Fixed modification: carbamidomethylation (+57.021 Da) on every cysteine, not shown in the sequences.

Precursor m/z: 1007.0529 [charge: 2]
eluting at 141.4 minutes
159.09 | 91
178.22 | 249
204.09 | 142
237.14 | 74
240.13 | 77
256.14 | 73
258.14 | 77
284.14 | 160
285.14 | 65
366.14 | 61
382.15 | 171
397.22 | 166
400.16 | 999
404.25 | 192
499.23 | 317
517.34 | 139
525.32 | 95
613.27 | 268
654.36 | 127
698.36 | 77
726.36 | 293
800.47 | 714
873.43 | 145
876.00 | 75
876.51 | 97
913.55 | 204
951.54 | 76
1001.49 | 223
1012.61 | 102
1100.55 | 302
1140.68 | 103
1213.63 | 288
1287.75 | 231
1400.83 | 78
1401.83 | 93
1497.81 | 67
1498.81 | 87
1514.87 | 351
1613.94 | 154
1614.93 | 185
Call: DFHVNLFQVLPWLKEK
ID confidence: 0.99
Modified residues: none
Intensity explained: 89%
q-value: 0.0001
Order not fixed by the main ion series: D1-F2, P11-W12, K14-K16
Peak identities: 400.16 b3, 800.47 y6, 1514.87 y12, 499.23 b4, 1100.55 b9, 726.36 b6, 1213.63 b10, 613.27 b5, 1287.75 y10, 1001.49 b8, 913.55 y7, 404.25 y3, 1614.93 y13+i, 382.15 b3-18, 397.22 internal LPW, 284.14 internal PW, 1613.94 y13, 873.43 b7, 517.34 y4, 654.36 internal PWLKE, 1140.68 y9, 1012.61 y8, 876.51 y14^2+i, 525.32 internal PWLK, 1401.83 y11+i, 159.09 W immonium, 1400.83 y11, 698.36 a6, 258.14 y2-18, 876.00 y14^2, 237.14 internal HV, 256.14 internal PW-28

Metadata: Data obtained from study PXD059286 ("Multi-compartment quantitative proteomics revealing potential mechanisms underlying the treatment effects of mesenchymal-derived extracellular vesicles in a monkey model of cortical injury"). Material from Macaca mulatta was analysed. Sample conditions: material: depleted plasma; health: cortical injury of primary motor cortex; time: 14 days after injury (before second infusion). Protease used: trypsin. Spectra were recorded on Orbitrap Fusion Lumos using HCD fragmentation.